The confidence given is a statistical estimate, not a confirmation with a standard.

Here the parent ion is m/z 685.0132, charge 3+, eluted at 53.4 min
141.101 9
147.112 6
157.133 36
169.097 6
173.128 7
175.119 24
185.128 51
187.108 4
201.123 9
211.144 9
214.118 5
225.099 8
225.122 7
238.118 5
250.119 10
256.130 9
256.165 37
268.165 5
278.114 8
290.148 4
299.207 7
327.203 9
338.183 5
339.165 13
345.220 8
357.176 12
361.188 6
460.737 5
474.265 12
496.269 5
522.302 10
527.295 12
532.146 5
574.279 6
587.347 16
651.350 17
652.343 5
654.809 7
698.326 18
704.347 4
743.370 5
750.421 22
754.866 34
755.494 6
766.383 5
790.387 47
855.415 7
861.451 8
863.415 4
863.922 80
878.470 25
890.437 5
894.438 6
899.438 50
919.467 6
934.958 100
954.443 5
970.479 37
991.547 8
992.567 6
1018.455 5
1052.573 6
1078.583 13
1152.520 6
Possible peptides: {"LAAAFAISREEQDEYALR": 0.99}
Elemental formula: C90H141N25O30; Calculated monoisotopic mass: 2052.0276 Da; Bonds covered: 14 of 17; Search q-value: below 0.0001; Protein: Trifunctional enzyme subunit beta, mitochondrial (HADHB, O46629); Neutral mass: 2052.018 Da; Order taken from the database: Y15-L17
What each peak is: 157.133 = a2; 173.128 = int(IS-CO); 175.119 = y1; 185.128 = b2; 201.123 = int(IS); 214.118 = int(AAA); 256.165 = b3; 290.148 = int(AAF); 299.207 = a4; 327.203 = b4; 361.188 = int(AAAF); 474.265 = b5; 522.302 = y4; 527.295 = b6-H2O; 651.350 = y5; 654.809 = y10^2; 698.326 = y11^2; 754.866 = y12^2; 766.383 = y6; 790.387 = y13^2; 855.415 = y14-NH3^2; 863.922 = y14^2; 890.437 = y15-H2O^2; 894.438 = y7; 899.438 = y15^2; 934.958 = y16^2; 970.479 = y17^2; 1152.520 = y9

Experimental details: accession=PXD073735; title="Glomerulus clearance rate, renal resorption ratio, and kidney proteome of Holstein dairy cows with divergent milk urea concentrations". The sample originates from Bos taurus. Experimental condition: strain: German Holstein; material: kidney cortex and medulla; medium: total mixed ration, 15% crude protein. Digestion protease: trypsin. Spectra were acquired on Q Exactive HF.